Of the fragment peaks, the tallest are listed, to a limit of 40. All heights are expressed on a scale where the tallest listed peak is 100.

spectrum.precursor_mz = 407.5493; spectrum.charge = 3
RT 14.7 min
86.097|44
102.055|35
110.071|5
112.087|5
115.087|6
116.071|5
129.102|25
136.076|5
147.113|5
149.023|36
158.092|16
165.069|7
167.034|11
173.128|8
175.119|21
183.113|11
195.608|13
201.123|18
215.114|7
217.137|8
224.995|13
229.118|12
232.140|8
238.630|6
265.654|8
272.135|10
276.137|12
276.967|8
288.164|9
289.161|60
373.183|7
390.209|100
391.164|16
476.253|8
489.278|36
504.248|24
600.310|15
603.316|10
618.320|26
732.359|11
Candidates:
1. M(+15.99)KDIVEVTGGR, secure, 98%
Modified residues: oxidation on M1 | Formula: C50H89N15O18S | Intensity explained: 77% | Bond coverage: 9 of 10 | From protein: Small ribosomal subunit protein uS4 (rpsD, C7GCX6) | Organism: Roseburia intestinalis
Fragment matches:
390.209 y4
289.161 y3
86.097 Imm-L/I
489.278 y5
102.055 Imm-E
618.320 y6
504.248 b4
175.119 y1
201.123 VT internal
391.164 b3
158.092 y1-NH3
600.310 y6-H2O
195.608 y4++
276.137 b2
229.118 DI internal
732.359 b6
183.113 VT-H2O internal
603.316 b5
272.135 y3-NH3
232.140 y2
476.253 a4
173.128 VT-CO internal
373.183 y4-NH3
215.114 y2-NH3
112.087 Imm-R-NH3

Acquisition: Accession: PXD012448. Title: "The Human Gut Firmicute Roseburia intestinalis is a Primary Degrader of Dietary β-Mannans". Species: Roseburia intestinalis L1-82. Sample conditions: strain: L1-82; genome: PRJNA30005; medium: YCFA with 0.5% acetylated galactoglucomannan; time: mid-exponential phase. The digestion used trypsin. Instrument: Q Exactive, HCD.